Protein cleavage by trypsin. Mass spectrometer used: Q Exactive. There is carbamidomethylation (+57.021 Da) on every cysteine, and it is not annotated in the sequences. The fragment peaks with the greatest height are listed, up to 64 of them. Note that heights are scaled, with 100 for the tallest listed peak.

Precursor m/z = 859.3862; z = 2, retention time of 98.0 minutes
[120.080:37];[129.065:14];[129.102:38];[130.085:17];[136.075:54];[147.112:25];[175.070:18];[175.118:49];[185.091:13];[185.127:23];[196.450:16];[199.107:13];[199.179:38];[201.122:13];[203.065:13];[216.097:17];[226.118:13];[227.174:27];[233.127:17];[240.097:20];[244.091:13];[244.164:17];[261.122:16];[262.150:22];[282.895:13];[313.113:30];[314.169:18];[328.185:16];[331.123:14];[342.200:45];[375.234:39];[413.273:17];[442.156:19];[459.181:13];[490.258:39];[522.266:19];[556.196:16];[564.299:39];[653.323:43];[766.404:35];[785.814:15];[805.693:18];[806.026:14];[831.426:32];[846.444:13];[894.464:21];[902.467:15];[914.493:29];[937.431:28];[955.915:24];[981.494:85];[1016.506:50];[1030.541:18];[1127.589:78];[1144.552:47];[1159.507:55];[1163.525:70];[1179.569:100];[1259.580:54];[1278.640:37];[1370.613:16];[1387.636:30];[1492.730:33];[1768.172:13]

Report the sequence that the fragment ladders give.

The 2+ precursor ion, m/z 859.3862, has neutral mass 1716.758 Da.

Beginning at water plus a proton (19.018), read the y ions from the C-terminus:
y1 175.118: +156.100 = R
y2 262.150: +87.032 = S
y3 375.234: +113.084 = L/I
y4 490.258: +115.024 = D
y5 653.323: +163.065 = Y
y6 766.404: +113.081 = L/I
y7 894.464: +128.060 = Q
y8 981.494: +87.030 = S
y9 1144.552: +163.058 = Y
y10 1259.580: +115.028 = D
y11 1387.636: +128.056 = Q
How far from the last y ion to MH+? 330.13 = a gap (residues unknown)

The b ions, taken from the N-terminus, build up from a proton (1.007):
b2 203.065: +202.058 = perhaps A + M, or D + S (order unknown)
b3 331.123: +128.058 = Q
b4 459.181: +128.058 = Q

What the steps support is <202.058>QQDYSQLYDLSR; they leave the rest open. L is written for L/I.

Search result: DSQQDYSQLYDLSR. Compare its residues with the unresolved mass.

202.058 = DS (calculated 202.059)
Whole peptide: calculated 1716.759 Da, measured 1716.758.

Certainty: 0.99
Labelled peaks:
- imm Y, 136.075
- a2, 175.070
- y1, 175.118
- b2, 203.065
- y2, 262.150
- b3-18, 313.113
- b3, 331.123
- y3, 375.234
- b4-17, 442.156
- b4, 459.181
- y4, 490.258
- b5-18, 556.196
- y5, 653.323
- y6, 766.404
- y7, 894.464
- y8, 981.494
- y9, 1144.552
- y10, 1259.580
- y11-17, 1370.613
- y11, 1387.636